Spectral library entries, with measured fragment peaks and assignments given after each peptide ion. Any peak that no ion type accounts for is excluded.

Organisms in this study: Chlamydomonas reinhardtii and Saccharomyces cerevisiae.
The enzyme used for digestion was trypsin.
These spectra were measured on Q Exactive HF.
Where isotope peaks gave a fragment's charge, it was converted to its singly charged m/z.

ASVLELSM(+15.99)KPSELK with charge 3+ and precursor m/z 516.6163
- 129.10/100 y1-18
- 130.09/36 y1-17
- 131.08/35 a2
- 147.11/65 y1
- 159.08/35 b2
- 240.13/36 b3-18
- 258.15/14 b3
- 260.20/47 y2
- 468.25/14 y8(2+)
- 573.33/61 y5
- 645.85/25 y11(2+)
- 871.49/17 y8-64
- 935.49/28 y8
- 984.58/21 y9-64
- 1048.57/31 y9
- 1177.62/23 y10
- 1226.70/41 y11-64
Certainty: 99%